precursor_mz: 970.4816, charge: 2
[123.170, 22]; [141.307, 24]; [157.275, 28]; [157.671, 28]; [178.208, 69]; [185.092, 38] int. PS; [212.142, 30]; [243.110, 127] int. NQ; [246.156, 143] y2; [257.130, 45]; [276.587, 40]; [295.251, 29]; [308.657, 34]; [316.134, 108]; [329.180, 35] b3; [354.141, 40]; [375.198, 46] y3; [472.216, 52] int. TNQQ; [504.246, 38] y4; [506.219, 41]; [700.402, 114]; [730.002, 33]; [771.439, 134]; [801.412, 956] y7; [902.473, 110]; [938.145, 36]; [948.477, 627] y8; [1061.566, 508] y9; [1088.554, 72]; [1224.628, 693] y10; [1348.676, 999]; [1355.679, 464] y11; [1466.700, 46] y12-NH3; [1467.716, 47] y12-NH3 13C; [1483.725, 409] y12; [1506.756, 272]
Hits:
1. ITNQQMYLFPSLEEAR, probability 99%
Modified residues: none
Calculated mass: 1938.9509 Da
Precursor error: -1.2 ppm
Matched intensity: 65%
Backbone bonds with an ion: 10 of 15
Measured neutral mass: 1938.949 Da

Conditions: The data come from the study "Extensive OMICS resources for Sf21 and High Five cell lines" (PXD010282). The study covers Spodoptera frugiperda and Trichoplusia ni. Recorded for this sample: strain: High Five; material: cells; extract: tryptic peptides, high pH reversed-phase prefractionated; method: MaxQuant Andromeda peak list, HCD FTMS. The sample was digested using trypsin. Fragments with a clear isotope pattern were recalculated as singly charged ions.